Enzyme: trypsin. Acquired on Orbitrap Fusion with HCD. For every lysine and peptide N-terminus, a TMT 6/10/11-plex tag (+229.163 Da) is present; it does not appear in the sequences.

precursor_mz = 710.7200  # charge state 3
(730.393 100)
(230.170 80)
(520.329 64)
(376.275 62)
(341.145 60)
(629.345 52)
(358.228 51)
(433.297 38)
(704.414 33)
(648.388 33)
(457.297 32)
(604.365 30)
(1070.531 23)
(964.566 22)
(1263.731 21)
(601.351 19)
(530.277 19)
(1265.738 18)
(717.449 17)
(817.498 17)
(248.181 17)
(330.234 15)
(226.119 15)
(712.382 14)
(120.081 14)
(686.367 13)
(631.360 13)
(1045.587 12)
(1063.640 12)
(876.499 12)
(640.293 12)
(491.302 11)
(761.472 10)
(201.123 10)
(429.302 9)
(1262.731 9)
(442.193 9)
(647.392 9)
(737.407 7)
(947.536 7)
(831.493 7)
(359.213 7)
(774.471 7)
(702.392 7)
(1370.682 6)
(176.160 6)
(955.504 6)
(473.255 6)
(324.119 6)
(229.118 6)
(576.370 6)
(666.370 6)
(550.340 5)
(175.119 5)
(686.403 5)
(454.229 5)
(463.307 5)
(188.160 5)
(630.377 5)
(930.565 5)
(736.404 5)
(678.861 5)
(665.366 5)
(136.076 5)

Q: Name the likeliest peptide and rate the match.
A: ENGVTPQDLADLQSGK, 0.99

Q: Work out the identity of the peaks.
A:
b5: 730.393
tag ion: 230.170
y3: 520.329
y1: 376.275
int PQD: 341.145
b4: 629.345
y2: 433.297
y4: 648.388
b8: 1070.531
a4: 601.351
b3: 530.277
int PQ: 226.119
b5-H2O: 712.382
y4-NH3: 631.360
y6: 876.499
int PQDLAD: 640.293
y5: 761.472
int VT: 201.123
int TPQD: 442.193
y7: 947.536
b1: 359.213
b7: 955.504
b2: 473.255
int DL: 229.118
int PQDL: 454.229
y4-H2O: 630.377

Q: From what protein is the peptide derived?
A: IP01903p (Obp56g, Q4V3H1), residues 37 to 52.